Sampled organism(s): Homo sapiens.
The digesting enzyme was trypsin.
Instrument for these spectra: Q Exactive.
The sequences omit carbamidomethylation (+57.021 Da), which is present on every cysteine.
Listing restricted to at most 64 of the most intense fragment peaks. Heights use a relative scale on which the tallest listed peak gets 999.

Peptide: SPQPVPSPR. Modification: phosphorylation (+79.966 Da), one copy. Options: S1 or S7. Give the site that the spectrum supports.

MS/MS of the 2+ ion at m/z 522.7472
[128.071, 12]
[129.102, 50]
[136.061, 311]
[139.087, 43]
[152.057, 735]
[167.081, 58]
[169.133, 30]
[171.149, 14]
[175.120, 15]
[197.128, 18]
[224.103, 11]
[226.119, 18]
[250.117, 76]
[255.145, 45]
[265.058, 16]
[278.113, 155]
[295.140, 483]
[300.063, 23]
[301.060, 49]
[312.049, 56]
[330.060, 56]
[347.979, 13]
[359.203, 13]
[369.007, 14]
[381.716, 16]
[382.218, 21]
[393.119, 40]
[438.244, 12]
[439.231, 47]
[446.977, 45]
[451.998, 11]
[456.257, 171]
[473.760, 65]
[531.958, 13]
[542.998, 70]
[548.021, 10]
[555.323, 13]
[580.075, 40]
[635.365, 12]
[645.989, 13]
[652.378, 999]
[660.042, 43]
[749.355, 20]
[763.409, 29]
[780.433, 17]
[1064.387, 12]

b3 at 393.119, y4 at 456.257 and y6 at 652.378 can be explained by S1 but not by S7. The position is S1, as in S(+79.97)PQPVPSPR.

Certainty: almost certain
Fragment assignments:
- y1, 175.120
- y3, 359.203
- y4, 456.257
- y5, 555.323
- y6, 652.378
- y7, 780.433
- b2, 265.058
- b3, 393.119
- y2-NH3, 255.145
- y4-H2O, 438.244
- y4-NH3, 439.231
- y7-NH3, 763.409
- y7-H2O++, 381.716
- b2-H3PO4, 167.081
- b3-H3PO4, 295.140
- p-H3PO4++, 473.760
- internal PV-CO, 169.133
- internal PV, 197.128
- internal PQ, 226.119